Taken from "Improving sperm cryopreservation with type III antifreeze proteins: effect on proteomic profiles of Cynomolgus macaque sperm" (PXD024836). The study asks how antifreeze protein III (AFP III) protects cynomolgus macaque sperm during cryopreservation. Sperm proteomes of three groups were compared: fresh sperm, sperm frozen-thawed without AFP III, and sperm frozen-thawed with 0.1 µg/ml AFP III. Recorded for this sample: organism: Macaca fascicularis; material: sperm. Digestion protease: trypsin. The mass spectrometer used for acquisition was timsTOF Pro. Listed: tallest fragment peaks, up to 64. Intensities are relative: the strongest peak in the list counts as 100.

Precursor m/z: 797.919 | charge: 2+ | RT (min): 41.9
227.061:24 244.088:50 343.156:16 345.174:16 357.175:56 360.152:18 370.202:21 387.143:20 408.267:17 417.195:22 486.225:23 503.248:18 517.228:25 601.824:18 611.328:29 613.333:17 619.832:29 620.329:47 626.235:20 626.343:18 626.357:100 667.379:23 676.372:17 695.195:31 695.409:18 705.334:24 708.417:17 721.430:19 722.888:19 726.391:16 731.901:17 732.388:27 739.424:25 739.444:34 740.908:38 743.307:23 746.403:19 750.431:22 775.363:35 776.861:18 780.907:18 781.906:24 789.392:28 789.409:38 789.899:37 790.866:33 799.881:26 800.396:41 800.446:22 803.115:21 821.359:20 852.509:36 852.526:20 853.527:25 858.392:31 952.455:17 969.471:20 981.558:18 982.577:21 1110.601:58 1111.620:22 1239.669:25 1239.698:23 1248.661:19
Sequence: DQLQEELLHTQLK [very strong]
Elemental formula: C69H115N19O24
Backbone bonds with an ion: 7 of 12
Observed mass: 1593.823 Da
Peptide ends: one end was not made by the enzyme
Peak annotations: {"y5": 626.357, "y6": 739.444, "y7": 852.526, "y8": 981.558, "y9": 1110.601, "y10++": 619.832, "y11++": 676.372, "b2": 244.088, "b3": 357.175, "b6": 743.307, "b8": 969.471, "y6-H2O": 721.430, "y10-NH3++": 611.328, "y11-H2O++": 667.379, "y12-NH3++": 731.901, "b2-NH3": 227.061, "b8-NH3": 952.455, "precursor-NH3++": 789.409, "internal QLQ": 370.202, "internal QEE": 387.143}